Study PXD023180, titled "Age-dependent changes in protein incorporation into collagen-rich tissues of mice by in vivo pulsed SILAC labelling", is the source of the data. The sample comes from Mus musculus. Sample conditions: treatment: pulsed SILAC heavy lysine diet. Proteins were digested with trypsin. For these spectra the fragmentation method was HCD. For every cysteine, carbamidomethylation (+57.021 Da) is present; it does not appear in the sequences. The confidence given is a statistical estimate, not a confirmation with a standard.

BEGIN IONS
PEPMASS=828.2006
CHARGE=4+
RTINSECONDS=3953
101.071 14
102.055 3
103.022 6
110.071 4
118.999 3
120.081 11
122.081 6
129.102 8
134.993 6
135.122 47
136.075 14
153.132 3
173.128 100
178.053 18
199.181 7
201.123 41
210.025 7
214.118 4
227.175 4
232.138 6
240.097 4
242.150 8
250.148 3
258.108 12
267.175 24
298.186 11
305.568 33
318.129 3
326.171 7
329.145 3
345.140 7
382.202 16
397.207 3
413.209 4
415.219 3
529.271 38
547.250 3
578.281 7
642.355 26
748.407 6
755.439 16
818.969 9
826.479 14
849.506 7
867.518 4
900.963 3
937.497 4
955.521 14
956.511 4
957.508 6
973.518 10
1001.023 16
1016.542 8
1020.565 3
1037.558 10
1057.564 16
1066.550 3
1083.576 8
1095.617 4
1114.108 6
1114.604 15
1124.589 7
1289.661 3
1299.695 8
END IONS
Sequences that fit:
1) SIVDYK(+6.02)PSLDLLEQQHQLIQEALIFDNK(+6.02): 99%
Formula: C137[13C]12H237N37O47
Mass error: +1.1 ppm
Share of listed intensity explained: 73%
Bonds covered: 16 of 27
Source protein: Alpha-actinin-4 (Actn4, P57780)
Residues: 697-724
Organism: Mus musculus
Neutral mass: 3308.773 Da
Order not fixed by the main ion series: S1-I2, V3-D4, P7-D10, L11-Q17
What each peak is: immonium Q = 101.071; immonium E = 102.055; immonium H = 110.071; immonium F = 120.081; y1-H2O = 135.122; immonium Y = 136.075; y1 = 153.132; a2 = 173.128; internal-LL-CO = 199.181; b2 = 201.123; internal-LL = 227.175; internal-EQ-H2O = 240.097; internal-QL = 242.150; y2-NH3 = 250.148; internal-EQ = 258.108; y2 = 267.175; internal-YK(+6.02) = 298.186; internal-QEA = 329.145; y3 = 382.202; b4-H2O = 397.207; internal-DYK(+6.02) = 413.209; b4 = 415.219; y4 = 529.271; b5 = 578.281; y5 = 642.355; y6 = 755.439; y7 = 826.479; y8 = 955.521; y8 iso1 = 956.511; b17^2 = 1001.023; b18^2 = 1057.564; y9-NH3 = 1066.550; y9 = 1083.576; b19^2 = 1114.108; b19^2 iso1 = 1114.604; b10 = 1124.589; y22^2 = 1299.695